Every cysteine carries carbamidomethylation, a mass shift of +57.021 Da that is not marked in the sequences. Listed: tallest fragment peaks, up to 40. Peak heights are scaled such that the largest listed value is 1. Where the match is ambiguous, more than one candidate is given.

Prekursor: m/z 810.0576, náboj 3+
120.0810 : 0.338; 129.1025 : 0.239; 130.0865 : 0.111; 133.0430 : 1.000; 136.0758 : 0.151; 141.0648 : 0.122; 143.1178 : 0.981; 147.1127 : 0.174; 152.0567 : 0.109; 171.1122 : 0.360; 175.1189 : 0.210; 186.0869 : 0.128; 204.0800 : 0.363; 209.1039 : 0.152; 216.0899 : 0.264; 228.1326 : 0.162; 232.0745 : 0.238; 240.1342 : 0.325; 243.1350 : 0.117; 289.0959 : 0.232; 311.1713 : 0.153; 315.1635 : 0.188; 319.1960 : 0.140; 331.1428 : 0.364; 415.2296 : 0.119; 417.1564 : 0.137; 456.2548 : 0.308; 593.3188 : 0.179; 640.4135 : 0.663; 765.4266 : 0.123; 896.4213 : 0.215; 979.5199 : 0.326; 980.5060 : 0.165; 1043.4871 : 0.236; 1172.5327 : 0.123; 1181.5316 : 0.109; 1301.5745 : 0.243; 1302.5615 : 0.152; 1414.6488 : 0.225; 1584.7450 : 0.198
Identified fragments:
y1: 147.1127
y3: 319.1960
y4: 456.2548
y5: 593.3188
y8: 896.4213
y9: 1043.4871
y10: 1172.5327
y11: 1301.5745
y12: 1414.6488
y14: 1584.7450
b2: 171.1122
b3: 331.1428
y1-H2O: 129.1025
y1-NH3: 130.0865
a2: 143.1178
int(GQ): 186.0869
int(CA-CO): 204.0800
int(HA): 209.1039
int(GIG): 228.1326
int(CA): 232.0745
int(IE): 243.1350
int(CAG): 289.0959
int(SGIG): 315.1635
int(CAGQ): 417.1564
immonium F: 120.0810
immonium C(cam): 133.0430
Match: AVCAGQSGIGLIEEFDTSHHATK, 99%
Cleavages seen: 12 of 22
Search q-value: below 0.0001
Source protein: 3-oxoacyl-[acyl-carrier-protein] synthase 2 (fabF, B4ETD1)
Neutral mass: 2427.151 Da
Residues whose order the peaks leave open: A1-V2, A4-I9, G10-L11, D16-S18, A21-T22

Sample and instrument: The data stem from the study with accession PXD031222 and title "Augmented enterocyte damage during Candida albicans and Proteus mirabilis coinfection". Species in the dataset: Candida albicans and Proteus mirabilis HI4320. Sample conditions: strain: HI4320; medium: KBM cell culture medium; treatment: none (unconditioned medium); time: 5 h. enzyme=trypsin. Spectra were acquired on Q Exactive HF.